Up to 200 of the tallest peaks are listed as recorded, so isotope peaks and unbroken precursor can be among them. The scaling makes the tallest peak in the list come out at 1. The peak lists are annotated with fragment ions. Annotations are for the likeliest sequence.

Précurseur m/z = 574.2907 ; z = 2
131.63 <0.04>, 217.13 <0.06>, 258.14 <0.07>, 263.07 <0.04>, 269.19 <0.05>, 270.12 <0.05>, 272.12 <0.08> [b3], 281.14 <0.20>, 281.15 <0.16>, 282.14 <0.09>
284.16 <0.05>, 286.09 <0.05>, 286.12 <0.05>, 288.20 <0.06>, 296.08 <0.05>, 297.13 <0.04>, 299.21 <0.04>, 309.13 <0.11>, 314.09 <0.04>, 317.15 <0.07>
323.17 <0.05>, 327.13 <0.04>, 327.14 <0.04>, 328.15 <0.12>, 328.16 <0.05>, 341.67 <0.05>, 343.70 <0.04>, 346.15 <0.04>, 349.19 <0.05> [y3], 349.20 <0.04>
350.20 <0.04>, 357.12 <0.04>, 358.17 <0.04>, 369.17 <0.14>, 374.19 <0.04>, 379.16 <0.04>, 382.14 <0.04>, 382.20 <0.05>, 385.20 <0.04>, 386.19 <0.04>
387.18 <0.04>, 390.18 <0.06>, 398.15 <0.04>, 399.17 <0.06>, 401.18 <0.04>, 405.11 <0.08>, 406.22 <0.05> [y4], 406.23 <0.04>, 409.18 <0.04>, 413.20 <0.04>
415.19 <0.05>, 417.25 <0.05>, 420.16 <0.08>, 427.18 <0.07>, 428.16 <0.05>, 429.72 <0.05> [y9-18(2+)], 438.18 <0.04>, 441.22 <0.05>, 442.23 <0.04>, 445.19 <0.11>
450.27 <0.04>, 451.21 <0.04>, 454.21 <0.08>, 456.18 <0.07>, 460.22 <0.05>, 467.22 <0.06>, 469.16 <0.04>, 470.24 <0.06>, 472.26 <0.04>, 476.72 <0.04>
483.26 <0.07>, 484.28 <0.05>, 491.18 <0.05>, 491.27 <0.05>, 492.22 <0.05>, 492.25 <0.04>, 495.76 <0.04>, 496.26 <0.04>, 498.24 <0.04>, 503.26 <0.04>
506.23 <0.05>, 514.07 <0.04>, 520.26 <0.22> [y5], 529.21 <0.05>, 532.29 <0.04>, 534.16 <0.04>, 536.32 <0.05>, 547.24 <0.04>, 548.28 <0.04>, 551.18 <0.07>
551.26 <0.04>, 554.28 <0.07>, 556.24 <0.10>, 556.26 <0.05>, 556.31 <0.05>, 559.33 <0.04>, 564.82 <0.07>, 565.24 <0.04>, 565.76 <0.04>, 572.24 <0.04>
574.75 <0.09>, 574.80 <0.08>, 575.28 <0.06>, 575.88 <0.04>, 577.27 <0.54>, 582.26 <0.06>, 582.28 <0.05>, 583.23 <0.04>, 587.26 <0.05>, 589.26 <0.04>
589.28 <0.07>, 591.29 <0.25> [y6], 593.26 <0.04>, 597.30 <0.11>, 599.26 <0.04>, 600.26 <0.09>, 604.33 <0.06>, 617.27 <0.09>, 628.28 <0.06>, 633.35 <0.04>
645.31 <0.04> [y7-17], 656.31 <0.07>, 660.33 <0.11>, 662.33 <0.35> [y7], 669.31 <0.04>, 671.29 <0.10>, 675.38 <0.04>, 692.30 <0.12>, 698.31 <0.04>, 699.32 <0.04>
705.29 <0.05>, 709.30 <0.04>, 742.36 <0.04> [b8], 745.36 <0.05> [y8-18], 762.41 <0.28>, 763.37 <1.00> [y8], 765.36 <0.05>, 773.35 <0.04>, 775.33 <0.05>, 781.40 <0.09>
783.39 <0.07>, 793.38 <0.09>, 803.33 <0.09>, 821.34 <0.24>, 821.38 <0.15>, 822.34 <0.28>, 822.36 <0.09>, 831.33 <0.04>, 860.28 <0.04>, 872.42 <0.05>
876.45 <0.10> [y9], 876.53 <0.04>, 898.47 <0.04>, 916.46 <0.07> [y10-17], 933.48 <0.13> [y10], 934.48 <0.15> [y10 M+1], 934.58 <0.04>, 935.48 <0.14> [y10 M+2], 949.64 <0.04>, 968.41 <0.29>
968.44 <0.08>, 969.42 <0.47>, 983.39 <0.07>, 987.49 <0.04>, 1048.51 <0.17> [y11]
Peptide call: VDGITAANGMAK 99%
Modified residues: none | Elemental formula: C47H82N14O17S | Matched intensity: 22% | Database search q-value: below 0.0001 | From protein: Complement C3-like (LOC116064053, A0A8D0AA77) | Location: 396-407

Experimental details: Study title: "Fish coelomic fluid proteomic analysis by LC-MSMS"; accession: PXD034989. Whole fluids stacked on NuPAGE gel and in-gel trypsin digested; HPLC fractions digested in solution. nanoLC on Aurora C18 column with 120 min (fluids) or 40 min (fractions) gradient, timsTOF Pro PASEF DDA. The peptides result from digestion with trypsin. Mass spectrometer: timsTOF Pro.